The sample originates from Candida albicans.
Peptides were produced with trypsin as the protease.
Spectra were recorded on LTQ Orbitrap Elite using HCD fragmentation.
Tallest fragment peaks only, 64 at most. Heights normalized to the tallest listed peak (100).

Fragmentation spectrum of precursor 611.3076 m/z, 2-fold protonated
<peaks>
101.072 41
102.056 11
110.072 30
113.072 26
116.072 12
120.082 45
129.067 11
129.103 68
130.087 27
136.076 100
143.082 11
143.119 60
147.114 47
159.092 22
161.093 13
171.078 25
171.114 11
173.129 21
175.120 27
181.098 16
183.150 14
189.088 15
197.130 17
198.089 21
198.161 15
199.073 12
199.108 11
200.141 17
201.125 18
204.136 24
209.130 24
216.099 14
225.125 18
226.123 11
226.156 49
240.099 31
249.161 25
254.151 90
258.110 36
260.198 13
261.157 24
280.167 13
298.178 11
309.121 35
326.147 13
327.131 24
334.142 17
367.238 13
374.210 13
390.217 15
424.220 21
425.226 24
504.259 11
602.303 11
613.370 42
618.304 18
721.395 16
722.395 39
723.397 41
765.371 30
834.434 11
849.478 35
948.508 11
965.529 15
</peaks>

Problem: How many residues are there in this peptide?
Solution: 10 amino acid residues.

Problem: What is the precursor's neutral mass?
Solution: With 1.00728 as the proton mass, (m/z − 1.00728) × 2 = 1220.601 Da.

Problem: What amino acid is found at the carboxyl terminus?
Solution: It is lysine (K).

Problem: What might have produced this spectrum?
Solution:
#1 QSQIFNNWGK: 99%

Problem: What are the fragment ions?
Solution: [(129.103, "y1-H2O"), (147.114, "y1"), (120.082, "Imm-F"), (101.072, "a1"), (765.371, "y6"), (130.087, "y1-NH3"), (204.136, "y2"), (327.131, "b3-NH3"), (159.092, "Imm-W"), (198.089, "b2-H2O"), (618.304, "y5"), (390.217, "y3"), (216.099, "b2"), (326.147, "b3-H2O"), (199.073, "b2-NH3"), (504.259, "y4"), (602.303, "p-H2O²⁺")]

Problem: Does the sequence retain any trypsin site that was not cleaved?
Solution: The peptide contains none.